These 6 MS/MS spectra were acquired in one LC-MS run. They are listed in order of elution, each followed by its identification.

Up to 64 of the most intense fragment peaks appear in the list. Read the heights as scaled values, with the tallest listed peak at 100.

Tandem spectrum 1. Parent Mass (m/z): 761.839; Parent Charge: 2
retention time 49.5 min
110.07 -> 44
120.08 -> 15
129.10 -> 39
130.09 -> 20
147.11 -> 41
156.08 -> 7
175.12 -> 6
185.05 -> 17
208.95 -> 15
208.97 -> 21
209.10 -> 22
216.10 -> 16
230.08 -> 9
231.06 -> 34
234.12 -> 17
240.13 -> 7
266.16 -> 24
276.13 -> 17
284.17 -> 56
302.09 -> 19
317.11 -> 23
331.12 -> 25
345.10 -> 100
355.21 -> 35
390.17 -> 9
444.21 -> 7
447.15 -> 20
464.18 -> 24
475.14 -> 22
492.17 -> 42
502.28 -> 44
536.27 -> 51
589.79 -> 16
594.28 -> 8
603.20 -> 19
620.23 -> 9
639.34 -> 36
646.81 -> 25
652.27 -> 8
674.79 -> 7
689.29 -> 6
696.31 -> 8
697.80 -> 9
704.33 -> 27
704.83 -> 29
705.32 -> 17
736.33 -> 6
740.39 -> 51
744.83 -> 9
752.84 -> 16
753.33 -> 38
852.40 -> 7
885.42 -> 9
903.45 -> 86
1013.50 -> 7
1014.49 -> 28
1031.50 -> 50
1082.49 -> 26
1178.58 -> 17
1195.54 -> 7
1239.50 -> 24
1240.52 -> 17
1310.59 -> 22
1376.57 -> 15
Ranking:
- N[Deamidated]DNFQYTHFAHK 99%
Assigned peaks: 110.07 is H immonium, 120.08 is F immonium, 129.10 is y1-H2O, 130.09 is y1-NH3, 147.11 is y1, 209.10 is int AH, 230.08 is int DN, 231.06 is b2, 266.16 is y2-H2O, 276.13 is int FQ, 284.17 is y2, 317.11 is a3, 345.10 is b3, 355.21 is y3, 464.18 is a4, 475.14 is b4-NH3, 492.17 is b4, 502.28 is y4, 589.79 is y9++, 603.20 is b5-NH3, 620.23 is b5, 639.34 is y5, 646.81 is y10++, 704.33 is y11++, 704.83 is y11++ isotope, 740.39 is y6, 752.84 is p-H2O++, 753.33 is p-NH3++, 903.45 is y7, 1013.50 is y8-H2O, 1014.49 is y8-NH3, 1031.50 is y8, 1178.58 is y9, 1239.50 is b10, 1376.57 is b11

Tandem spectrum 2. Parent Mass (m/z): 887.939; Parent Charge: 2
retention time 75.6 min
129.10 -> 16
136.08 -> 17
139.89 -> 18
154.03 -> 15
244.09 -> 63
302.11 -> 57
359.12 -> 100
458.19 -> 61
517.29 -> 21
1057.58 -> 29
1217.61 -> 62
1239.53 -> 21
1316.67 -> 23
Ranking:
- NEDVVC[Carbamidomethyl]GDGVVLEQIK picked at isotope +1 90%
Assigned peaks: 129.10 is y1-H2O, 244.09 is b2, 359.12 is b3, 458.19 is b4, 517.29 is y4, 1057.58 is y10, 1217.61 is y11, 1316.67 is y12

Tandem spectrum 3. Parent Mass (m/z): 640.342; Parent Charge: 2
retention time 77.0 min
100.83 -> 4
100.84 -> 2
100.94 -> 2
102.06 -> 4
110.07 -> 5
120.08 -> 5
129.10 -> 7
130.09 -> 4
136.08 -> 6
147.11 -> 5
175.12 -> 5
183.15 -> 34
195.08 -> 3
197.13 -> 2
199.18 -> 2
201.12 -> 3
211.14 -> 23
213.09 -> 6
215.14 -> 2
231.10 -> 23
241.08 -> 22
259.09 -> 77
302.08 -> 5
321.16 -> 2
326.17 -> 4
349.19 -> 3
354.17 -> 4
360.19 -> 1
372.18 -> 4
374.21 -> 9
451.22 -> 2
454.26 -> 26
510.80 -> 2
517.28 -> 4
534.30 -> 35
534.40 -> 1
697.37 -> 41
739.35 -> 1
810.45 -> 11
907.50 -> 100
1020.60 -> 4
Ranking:
- EEIPIYPVYR picked at isotope +1 99%
Assigned peaks: 102.06 is a1, 136.08 is Y immonium, 175.12 is y1, 183.15 is int IP-CO, 197.13 is int PV, 211.14 is int IP, 231.10 is a2, 241.08 is b2-H2O, 259.09 is b2, 321.16 is y2-NH3, 349.19 is y5++, 354.17 is b3-H2O, 360.19 is int YPV, 372.18 is b3, 374.21 is int PIY, 451.22 is b4-H2O, 454.26 is y7++, 510.80 is y8++, 517.28 is y4-NH3, 534.30 is y4, 697.37 is y5, 810.45 is y6, 907.50 is y7

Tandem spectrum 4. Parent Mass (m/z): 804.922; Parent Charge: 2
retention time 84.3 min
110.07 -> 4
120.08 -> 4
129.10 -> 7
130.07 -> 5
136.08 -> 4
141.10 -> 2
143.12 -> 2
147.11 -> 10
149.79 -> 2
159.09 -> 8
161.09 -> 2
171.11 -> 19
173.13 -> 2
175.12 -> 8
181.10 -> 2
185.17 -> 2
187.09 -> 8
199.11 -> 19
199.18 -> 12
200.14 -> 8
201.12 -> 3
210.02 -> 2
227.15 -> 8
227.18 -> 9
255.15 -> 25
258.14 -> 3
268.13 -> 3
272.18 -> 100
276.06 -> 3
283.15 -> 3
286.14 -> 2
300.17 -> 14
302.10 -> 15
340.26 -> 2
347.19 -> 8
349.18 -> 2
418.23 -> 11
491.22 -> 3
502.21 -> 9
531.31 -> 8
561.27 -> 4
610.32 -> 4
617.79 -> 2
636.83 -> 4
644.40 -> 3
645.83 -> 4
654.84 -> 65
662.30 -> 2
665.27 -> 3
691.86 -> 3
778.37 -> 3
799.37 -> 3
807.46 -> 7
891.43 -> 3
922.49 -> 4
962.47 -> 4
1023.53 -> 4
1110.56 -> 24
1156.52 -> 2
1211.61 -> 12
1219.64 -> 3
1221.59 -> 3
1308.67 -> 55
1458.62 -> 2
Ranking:
- WIPTSTDYIIAAEK picked at isotope +1 99%
Assigned peaks: 129.10 is y1-H2O, 136.08 is Y immonium, 147.11 is y1, 159.09 is W immonium, 171.11 is int PT-CO, 181.10 is int PT-H2O, 199.11 is int PT, 199.18 is int II-CO, 227.18 is int II, 258.14 is y2-H2O, 268.13 is int PTS-H2O, 272.18 is a2, 286.14 is int PTS, 300.17 is b2, 347.19 is y3, 418.23 is y4, 502.21 is int PTSTD, 531.31 is y5, 644.40 is y6, 645.83 is y12-H2O++, 654.84 is y12++, 807.46 is y7, 922.49 is y8, 1023.53 is y9, 1110.56 is y10, 1211.61 is y11, 1308.67 is y12

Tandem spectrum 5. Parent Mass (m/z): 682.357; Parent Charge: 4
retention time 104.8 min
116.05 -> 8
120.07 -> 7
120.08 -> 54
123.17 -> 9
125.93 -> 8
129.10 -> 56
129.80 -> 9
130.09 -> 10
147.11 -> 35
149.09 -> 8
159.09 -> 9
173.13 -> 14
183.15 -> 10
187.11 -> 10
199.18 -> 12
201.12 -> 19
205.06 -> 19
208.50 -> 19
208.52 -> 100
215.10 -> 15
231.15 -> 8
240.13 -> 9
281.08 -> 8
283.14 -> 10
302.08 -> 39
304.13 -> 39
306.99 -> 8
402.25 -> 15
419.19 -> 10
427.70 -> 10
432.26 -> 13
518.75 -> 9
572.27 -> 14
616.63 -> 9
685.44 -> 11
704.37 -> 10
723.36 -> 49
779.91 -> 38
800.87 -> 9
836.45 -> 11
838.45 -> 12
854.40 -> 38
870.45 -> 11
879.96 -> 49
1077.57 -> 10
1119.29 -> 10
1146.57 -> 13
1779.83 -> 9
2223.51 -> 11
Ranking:
- VDDKNPNALSLLGELELKNDDWVK picked at isotope +1 90%
Assigned peaks: 129.10 is y1-H2O, 130.09 is y1-NH3, 147.11 is y1, 159.09 is W immonium, 187.11 is a2, 215.10 is b2, 283.14 is int PNA, 419.19 is b8-NH3++, 427.70 is b8++, 432.26 is y3, 518.75 is b10-H2O++, 572.27 is b5, 723.36 is y12++, 779.91 is y13++, 836.45 is y14++, 854.40 is b8, 879.96 is y15++, 1077.57 is y19++, 1146.57 is y9

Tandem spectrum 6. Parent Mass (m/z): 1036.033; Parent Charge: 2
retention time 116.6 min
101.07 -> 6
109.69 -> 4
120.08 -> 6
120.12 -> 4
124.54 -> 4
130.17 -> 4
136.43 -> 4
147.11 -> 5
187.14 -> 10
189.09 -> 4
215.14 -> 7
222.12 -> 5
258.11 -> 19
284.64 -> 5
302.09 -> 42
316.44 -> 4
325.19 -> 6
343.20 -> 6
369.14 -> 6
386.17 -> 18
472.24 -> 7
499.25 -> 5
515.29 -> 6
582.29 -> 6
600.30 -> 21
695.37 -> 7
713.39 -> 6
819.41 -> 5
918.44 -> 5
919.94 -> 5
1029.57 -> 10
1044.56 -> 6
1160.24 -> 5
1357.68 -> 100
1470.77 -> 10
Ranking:
- TIQEQLPNDLVEEILC[Carbamidomethyl]R picked at isotope +1 90%
Assigned peaks: 101.07 is Q immonium, 187.14 is a2, 215.14 is b2, 258.11 is int QE, 325.19 is b3-H2O, 343.20 is b3, 386.17 is int QEQ, 472.24 is b4, 499.25 is int IQEQ, 582.29 is b5-H2O, 600.30 is b5, 695.37 is b6-H2O, 713.39 is b6, 819.41 is y6, 919.94 is y15-NH3++, 1357.68 is y11, 1470.77 is y12

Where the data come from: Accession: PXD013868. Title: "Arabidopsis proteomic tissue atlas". The sample derives from Arabidopsis thaliana. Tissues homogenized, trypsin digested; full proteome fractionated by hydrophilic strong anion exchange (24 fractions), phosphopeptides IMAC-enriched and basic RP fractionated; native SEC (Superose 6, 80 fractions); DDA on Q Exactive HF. Digestion was done with trypsin. MS/MS on Q Exactive HF, fragmentation by HCD.